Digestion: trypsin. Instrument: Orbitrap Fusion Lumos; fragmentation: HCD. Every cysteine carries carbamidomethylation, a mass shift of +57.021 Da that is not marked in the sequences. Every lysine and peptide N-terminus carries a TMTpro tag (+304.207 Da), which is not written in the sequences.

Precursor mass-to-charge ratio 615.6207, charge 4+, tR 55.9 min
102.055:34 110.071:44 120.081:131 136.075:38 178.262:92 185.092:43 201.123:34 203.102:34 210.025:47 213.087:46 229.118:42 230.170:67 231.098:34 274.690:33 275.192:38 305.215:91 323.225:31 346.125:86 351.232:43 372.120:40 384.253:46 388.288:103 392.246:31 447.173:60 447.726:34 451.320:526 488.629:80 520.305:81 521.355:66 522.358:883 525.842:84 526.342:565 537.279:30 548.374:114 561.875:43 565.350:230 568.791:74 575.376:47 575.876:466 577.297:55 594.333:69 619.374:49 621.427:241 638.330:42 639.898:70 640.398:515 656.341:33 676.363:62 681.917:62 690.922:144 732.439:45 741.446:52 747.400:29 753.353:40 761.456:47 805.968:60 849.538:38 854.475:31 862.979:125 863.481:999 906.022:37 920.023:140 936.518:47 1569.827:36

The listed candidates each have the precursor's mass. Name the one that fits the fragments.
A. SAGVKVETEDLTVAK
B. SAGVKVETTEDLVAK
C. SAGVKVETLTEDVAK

Answer B: SAGVKVETTEDLVAK. Count of matched b and y ions: 11 for A, 15 for B and 11 for C.

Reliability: 99%
Peak assignments: {"102.055": "immonium E", "185.092": "internal TT-H2O", "201.123": "internal VE-CO", "203.102": "internal TT", "213.087": "internal ET-H2O", "229.118": "internal VE", "231.098": "internal ET", "305.215": "tag ion", "346.125": "internal TED", "392.246": "b1", "447.173": "internal TTED", "451.320": "y1", "520.305": "b3", "522.358": "y2", "526.342": "b5²⁺", "575.876": "b6²⁺", "619.374": "b4", "621.427": "y3", "640.398": "b7²⁺", "681.917": "b8-H2O²⁺", "690.922": "b8²⁺", "732.439": "b9-H2O²⁺", "741.446": "b9²⁺", "805.968": "b10²⁺", "849.538": "y5", "854.475": "b11-H2O²⁺", "863.481": "b11²⁺", "920.023": "b12²⁺"}